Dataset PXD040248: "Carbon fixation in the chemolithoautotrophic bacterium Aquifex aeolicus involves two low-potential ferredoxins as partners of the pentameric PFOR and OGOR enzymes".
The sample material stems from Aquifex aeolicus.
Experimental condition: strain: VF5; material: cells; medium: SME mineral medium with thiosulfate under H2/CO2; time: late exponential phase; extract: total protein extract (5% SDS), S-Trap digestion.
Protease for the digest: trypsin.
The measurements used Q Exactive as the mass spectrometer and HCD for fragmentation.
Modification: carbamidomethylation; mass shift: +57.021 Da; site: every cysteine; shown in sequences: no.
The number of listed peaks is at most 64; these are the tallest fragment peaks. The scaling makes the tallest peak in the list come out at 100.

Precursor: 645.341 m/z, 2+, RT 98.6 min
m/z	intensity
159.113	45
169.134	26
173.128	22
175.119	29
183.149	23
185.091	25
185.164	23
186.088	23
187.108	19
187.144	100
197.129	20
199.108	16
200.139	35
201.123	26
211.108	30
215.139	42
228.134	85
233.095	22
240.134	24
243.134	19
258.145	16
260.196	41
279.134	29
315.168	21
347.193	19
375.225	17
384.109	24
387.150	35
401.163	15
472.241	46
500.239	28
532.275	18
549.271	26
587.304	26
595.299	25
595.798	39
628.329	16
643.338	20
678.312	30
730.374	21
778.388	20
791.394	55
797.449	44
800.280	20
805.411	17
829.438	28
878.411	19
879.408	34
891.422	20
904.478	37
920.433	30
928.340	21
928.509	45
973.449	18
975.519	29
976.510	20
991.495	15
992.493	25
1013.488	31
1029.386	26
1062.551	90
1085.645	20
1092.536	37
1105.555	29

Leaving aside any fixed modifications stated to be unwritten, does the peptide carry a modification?
No modification to report.

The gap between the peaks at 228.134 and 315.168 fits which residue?
The gap equals 87.034 and corresponds to serine (S), which has a residue mass of 87.032.

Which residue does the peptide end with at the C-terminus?
K, lysine.

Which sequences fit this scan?
#1 VQSALLEAMAEK [99%]

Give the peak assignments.
a2 200.14, b2-NH3 211.11, b2 228.13, y2-H2O 258.15, b3 315.17, y3 347.19, y5 549.27, y6 678.31, y7 791.39, y8 904.48, y9 975.52, y10 1062.55

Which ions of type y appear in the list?
y3, y5, y6, y7, y8, y9 and y10.

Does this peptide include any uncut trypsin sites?
Missed sites: 0.

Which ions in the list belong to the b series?
b2 and b3.